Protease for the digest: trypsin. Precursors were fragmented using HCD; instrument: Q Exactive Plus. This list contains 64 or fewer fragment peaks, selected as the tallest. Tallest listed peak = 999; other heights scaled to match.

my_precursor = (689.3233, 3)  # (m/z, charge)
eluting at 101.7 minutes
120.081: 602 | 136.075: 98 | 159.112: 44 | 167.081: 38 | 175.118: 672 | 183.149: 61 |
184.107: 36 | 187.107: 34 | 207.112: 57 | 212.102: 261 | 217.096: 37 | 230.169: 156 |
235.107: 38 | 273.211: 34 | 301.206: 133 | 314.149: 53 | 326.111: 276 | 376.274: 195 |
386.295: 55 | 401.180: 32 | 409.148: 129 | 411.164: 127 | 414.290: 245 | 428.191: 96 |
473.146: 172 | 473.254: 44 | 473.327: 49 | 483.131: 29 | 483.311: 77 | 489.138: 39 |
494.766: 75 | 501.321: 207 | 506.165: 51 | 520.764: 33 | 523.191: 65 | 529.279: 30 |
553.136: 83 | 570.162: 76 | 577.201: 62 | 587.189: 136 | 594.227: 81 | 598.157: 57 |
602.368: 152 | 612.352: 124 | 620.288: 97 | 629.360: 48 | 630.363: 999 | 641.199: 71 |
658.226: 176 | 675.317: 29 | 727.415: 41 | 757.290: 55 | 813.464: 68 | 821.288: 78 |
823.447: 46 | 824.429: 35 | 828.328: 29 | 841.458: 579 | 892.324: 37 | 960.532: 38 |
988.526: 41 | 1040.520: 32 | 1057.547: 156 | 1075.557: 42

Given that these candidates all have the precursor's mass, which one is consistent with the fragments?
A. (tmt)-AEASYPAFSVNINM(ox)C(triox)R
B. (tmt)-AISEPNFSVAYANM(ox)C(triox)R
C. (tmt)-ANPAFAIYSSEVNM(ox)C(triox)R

Pick B, (tmt)-AISEPNFSVAYANM(ox)C(triox)R. The counts of b and y ions that match are 5 for A, 15 for B and 5 for C.

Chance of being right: 90%
Fragment assignments: 175.118: y1, 326.111: y2, 473.146: y3, 587.189: y4, 658.226: y5, 821.288: y6, 892.324: y7, 301.206: b1, 414.290: b2, 501.321: b3, 630.363: b4, 727.415: b5, 841.458: b6, 988.526: b7, 1075.557: b8, 409.148: y3-CH4SO, 523.191: y4-CH4SO, 570.162: y4-NH3, 594.227: y5-CH4SO, 641.199: y5-NH3, 757.290: y6-CH4SO, 828.328: y7-CH4SO, 483.311: b3-H2O, 612.352: b4-H2O, 823.447: b6-H2O, 824.429: b6-NH3, 1057.547: b8-H2O, 273.211: a1, 386.295: a2, 473.327: a3, 602.368: a4, 813.464: a6, 960.532: a7, 159.112: internal-SV-CO, 184.107: internal-PN-CO, 187.107: internal-SV, 207.112: internal-FS-CO, 212.102: internal-PN, 217.096: internal-FS-H2O, 235.107: internal-FS, 120.081: imm(F), 136.075: imm(Y), 230.169: cleaved tag